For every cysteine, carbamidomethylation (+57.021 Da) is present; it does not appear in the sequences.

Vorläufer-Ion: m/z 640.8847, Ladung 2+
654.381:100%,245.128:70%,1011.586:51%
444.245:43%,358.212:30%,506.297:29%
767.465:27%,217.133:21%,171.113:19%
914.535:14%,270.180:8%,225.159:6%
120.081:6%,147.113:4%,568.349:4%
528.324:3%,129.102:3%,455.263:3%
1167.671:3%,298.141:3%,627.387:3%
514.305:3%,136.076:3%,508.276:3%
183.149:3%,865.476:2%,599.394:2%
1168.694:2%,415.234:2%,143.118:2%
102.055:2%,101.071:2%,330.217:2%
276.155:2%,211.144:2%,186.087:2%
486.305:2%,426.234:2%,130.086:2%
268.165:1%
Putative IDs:
1. IGVPFIPIPAEK - 99%
PTMs: none
Elemental formula: C63H101N13O15
Calculated monoisotopic mass: 1279.7540 Da
Precursor error: +0.7 ppm
Cleavages seen: 9 of 11
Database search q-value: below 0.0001
Measured neutral mass: 1279.755 Da
Order not shown by the fragments: P7-I8, P9-A10
Fragment assignments:
imm. E: 102.055
imm. F: 120.081
y1-H2O: 129.102
y1-NH3: 130.086
a2: 143.118
y1: 147.113
b2: 171.113
internal-IP-CO: 183.149
internal-IP: 211.144
internal-PF-CO: 217.133
internal-PF: 245.128
b3: 270.180
y2: 276.155
internal-PAE: 298.141
internal-PFI: 358.212
y4-H2O: 426.234
y4: 444.245
internal-PFIP: 455.263
a5: 486.305
y9^2: 506.297
internal-PIPAE: 508.276
b5: 514.305
internal-PFIPI: 568.349
a6: 599.394
b6: 627.387
y6: 654.381
y7: 767.465
y8: 914.535
y9: 1011.586
y11: 1167.671

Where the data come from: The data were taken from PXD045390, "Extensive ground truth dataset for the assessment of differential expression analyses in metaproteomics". The digesting enzyme was trypsin. Acquisition details: instrument Orbitrap Exploris 480, fragmentation HCD.